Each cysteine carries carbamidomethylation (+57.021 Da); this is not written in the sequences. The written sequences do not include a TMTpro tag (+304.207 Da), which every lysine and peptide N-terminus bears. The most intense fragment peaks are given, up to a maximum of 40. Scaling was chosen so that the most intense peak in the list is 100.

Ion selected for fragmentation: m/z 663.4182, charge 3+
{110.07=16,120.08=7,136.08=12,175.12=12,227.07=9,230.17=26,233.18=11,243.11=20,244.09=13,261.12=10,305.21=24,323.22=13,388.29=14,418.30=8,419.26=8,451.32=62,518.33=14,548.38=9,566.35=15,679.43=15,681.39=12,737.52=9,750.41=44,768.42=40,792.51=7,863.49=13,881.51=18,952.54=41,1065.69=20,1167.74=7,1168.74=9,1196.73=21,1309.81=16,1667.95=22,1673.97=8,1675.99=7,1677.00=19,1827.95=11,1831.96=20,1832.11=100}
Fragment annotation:
451.32 y(1) +K
566.35 y(2) +D
679.43 y(3) +L
792.51 y(4) +I
737.52 b(1) +K
1065.69 b(4) +LSQ
1196.73 b(5) +M
1309.81 b(6) +I
1168.74 a(5)
305.21 tag ion
Putative peptide: KLSQMILDK - firm
Mods: only the fixed ones
Molecular formula: C71[13C]21H161N15[15N]6O23S
Calculated mass: 1987.2322 Da
Mass error: +0.3 ppm
Intensity explained: 26%
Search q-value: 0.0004
Protein: 26S proteasome non-ATPase regulatory subunit 11 (PSMD11, A0A9F2Q306)
Position in protein: 364-372
Organism: Python bivittatus
Precursor neutral mass: 1987.233 Da
Order not shown by the fragments: L2-Q4

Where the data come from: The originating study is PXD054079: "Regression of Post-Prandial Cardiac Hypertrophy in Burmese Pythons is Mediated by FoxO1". The sample derives from Python bivittatus. Recorded for this sample: material: heart ventricle tissue; mixed: pooled feeding timepoints (TMT multiplex). Proteins were subjected to digestion with trypsin. MS/MS acquired on Q Exactive HF-X. Fragment m/z values are singly charged equivalents where a charge could be assigned, and as recorded otherwise.